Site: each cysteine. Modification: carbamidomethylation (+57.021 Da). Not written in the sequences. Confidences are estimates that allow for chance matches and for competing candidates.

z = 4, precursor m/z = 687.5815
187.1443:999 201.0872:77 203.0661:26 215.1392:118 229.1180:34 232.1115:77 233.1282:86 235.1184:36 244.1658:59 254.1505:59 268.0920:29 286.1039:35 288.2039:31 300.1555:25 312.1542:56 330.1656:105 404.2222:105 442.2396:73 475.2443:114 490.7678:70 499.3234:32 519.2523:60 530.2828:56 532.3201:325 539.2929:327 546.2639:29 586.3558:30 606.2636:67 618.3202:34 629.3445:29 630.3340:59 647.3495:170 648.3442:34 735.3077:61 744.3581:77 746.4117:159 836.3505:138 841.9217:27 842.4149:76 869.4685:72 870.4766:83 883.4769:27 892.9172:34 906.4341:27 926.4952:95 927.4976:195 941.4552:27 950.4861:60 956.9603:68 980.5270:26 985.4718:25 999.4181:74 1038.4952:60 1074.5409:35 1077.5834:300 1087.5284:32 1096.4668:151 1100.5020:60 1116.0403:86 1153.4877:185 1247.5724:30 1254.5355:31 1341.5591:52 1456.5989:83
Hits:
1. TLDSTGPYTENYGRDPPHVDGTARK (very strong)
Calculated monoisotopic mass: 2746.2947 Da; Matched intensity: 53%; Backbone bonds with an ion: 12 of 24; Source protein: Flagellar attachment zone protein 1 conserved domain-containing protein (LMXM_21_1240, E9AVA8); Species: Leishmania mexicana; Neutral mass: 2746.297 Da
Assigned peaks:
187.1443: a2
203.0661: internal DS
215.1392: b2
229.1180: internal LD
235.1184: internal PH
312.1542: b3-18
330.1656: b3
442.2396: y8^2
490.7678: y9^2
530.2828: y10-18^2
532.3201: y5
539.2929: y10^2
546.2639: internal PPHVD
629.3445: y6-18
647.3495: y6
746.4117: y7
841.9217: y15^2
883.4769: y8
906.4341: y16^2
956.9603: y17^2
980.5270: y9
1038.4952: y18^2
1077.5834: y10

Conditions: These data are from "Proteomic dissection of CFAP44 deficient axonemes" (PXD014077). The sample analysed here came from Leishmania mexicana MHOM/GT/2001/U1103. The sample: strain: MHOM/GT/2001/U1103 Cas9 T7; material: flagellar skeletons (axonemes) of promastigotes; genotype: parental (Cas9 T7); extract: detergent- and salt-insoluble flagellar skeleton fraction. Enzyme: trypsin. Which instrument and fragmentation? Q Exactive and HCD.